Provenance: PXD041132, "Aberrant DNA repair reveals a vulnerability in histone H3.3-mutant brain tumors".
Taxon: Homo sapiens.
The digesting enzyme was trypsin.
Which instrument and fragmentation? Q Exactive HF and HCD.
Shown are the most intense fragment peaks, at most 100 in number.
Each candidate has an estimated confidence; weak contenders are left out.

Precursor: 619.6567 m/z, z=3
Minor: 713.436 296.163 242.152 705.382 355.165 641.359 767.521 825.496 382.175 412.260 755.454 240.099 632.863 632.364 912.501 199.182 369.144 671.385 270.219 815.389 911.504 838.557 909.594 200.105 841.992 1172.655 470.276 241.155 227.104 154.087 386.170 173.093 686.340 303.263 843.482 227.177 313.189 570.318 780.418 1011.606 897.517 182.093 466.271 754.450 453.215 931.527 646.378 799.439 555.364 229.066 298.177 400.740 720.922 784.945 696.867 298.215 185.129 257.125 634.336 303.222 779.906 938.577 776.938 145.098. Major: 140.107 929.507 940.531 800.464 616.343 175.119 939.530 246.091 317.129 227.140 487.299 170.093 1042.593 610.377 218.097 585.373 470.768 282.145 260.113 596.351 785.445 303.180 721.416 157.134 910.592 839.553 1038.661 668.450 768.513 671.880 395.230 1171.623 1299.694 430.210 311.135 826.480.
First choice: NMAIQQELEK[+56.0262]EK[+56.0262]QR [90%]
Mods: propionylation on K10 and propionylation on K12
Chemical formula: C78H133N23O27S
Backbone bonds with an ion: 11 of 13
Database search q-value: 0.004
Explained peaks: [(175.12, "y1"), (303.18, "y2"), (487.30, "y3"), (616.34, "y4"), (800.46, "y5"), (400.74, "y5^2"), (929.51, "y6"), (1042.59, "y7"), (1299.69, "y9"), (246.09, "b2"), (317.13, "b3"), (430.21, "b4"), (470.28, "y3-NH3"), (911.50, "y6-H2O"), (229.07, "b2-NH3"), (218.10, "a2"), (313.19, "int AIQ"), (386.17, "int QQE"), (912.50, "y6-H2O+i")]